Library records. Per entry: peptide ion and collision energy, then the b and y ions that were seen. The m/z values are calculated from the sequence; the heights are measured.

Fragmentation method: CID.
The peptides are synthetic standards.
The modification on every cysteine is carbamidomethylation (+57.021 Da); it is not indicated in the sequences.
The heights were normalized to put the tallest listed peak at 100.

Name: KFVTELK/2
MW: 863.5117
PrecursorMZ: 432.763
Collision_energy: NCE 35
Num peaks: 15
147.113 6 y1
260.197 63 y2
276.171 3 b2
295.181 1 y5 2+
303.168 1 b5 2+
359.710 1 b6 2+
368.716 1 y6 2+
375.239 3 b3
389.239 1 y3
476.287 1 b4
490.287 9 y4
589.356 38 y5
605.329 52 b5
718.413 11 b6
736.424 100 y6

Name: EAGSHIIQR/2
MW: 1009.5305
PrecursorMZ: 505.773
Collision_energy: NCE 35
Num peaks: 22
175.119 22 y1
201.087 2 b2
258.108 1 b3
265.176 1 y4 2+
298.145 1 b6 2+
303.178 18 y2
333.706 20 y5 2+
345.140 2 b4
354.687 1 b7 2+
377.222 10 y6 2+
405.733 100 y7 2+
416.262 48 y3
441.251 43 y8 2+
482.199 10 b5
529.346 32 y4
595.283 11 b6
666.405 22 y5
708.367 8 b7
753.437 3 y6
810.458 9 y7
836.426 11 b8
881.495 2 y8

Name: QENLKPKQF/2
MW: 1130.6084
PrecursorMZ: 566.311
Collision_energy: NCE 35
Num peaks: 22
166.086 1 y1
258.108 8 b2
260.150 1 y4 2+
294.145 13 y2
307.169 1 b5 2+
372.151 6 b3
380.739 1 y6 2+
419.743 4 b7 2+
422.240 3 y3
437.761 9 y7 2+
483.772 48 b8 2+
485.235 21 b4
502.282 9 y8 2+
519.293 100 y4
613.330 8 b5
647.388 28 y5
710.383 2 b6
760.472 7 y6
838.478 20 b7
874.515 21 y7
966.537 1 b8
1003.557 1 y8

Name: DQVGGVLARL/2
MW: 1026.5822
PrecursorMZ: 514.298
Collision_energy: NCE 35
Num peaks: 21
244.093 67 b2
286.200 1 y5 2+
288.203 16 y2
343.161 38 b3
343.221 38 y7 2+
359.240 25 y3
392.756 3 y8 2+
400.183 12 b4
448.751 80 b9 2+
456.785 2 y9 2+
457.204 10 b5
472.324 42 y4
556.273 18 b6
571.393 8 y5
628.414 20 y6
669.357 12 b7
685.436 100 y7
740.394 11 b8
784.504 61 y8
896.495 4 b9
912.562 1 y9